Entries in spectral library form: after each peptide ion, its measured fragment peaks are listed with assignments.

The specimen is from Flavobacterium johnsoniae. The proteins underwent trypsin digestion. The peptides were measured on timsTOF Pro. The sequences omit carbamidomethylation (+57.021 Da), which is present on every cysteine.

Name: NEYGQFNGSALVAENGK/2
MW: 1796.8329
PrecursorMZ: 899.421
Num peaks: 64
244.090 2 b2
293.104 3
301.150 4 y3-NH3
321.155 4
349.150 3 int. YGQ
363.135 4
379.165 3 a3
400.254 3
407.152 8 b3
412.142 2
429.205 4 y4-H2O
435.223 4
447.221 6 y4
464.196 4
481.206 3
518.255 41 y5
556.304 3
574.232 4 b5-H2O
575.219 3 b5-NH3
592.235 9 b5
606.225 3
611.269 4
617.321 29 y6
678.328 4
724.274 3
730.409 10 y7
737.360 5
739.292 4 b6
739.318 3
750.303 3
759.330 3
760.387 5
761.378 4
777.880 12 y15²⁺
784.415 3 y8-NH3
801.436 3 y8
806.342 3
808.330 2
808.362 3
836.319 2 b7-NH3
846.410 5
853.350 7 b7
864.380 4
874.451 2
882.391 4
888.451 5
890.425 5 prec-H2O²⁺
890.915 19 prec-NH3²⁺
901.987 3
911.366 4
945.500 12 y10
1020.419 4
1024.414 3
1050.430 2 b10-H2O
1052.407 3
1059.550 4 y11
1145.499 3
1282.580 3
1334.676 2 y13
1335.602 3
1351.634 3 b13
1352.632 6
1391.691 5 y14
1797.848 100 prec
Probability correct: 0.99